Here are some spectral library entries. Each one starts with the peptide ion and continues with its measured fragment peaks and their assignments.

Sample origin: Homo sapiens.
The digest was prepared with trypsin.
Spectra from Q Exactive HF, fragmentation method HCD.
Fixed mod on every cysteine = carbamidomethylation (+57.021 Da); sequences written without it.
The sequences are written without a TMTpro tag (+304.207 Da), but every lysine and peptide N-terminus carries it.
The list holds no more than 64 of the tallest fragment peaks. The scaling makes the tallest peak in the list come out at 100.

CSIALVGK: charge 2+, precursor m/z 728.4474
110.072 39
157.097 6 int VG
173.150 6
179.170 6
181.097 30
185.092 5
230.171 40
232.177 11
233.181 27
303.267 7
305.215 35 intact tag
342.212 33
350.241 7
371.156 9
376.289 7
388.289 10
390.304 7
398.753 10
404.283 32
418.300 13
437.251 9 a1
451.321 53 y1
465.246 43 b1
508.342 100 y2
517.367 37
524.283 8 a2
534.267 5 b2-H2O
546.358 33
552.278 43 b2
552.367 9
594.379 10
607.411 51 y3
630.451 14
637.367 20 a3
647.350 9 b3-H2O
665.362 50 b3
679.409 10
683.417 17
699.473 12
708.403 7 a4
712.397 8
717.484 13
720.495 34 y4
736.399 83 b4
770.512 5
778.478 6
788.521 10
791.533 41 y5
821.488 7 a5
849.484 87 b5
904.614 9 y6
920.554 6 a6
948.553 60 b6
991.652 13 y7
1005.577 10 b7
1023.581 4
1151.676 8
1223.711 5
1224.729 5
1226.718 8
1283.747 7
1294.751 49
1295.751 80
1300.770 70
Match confidence: near certain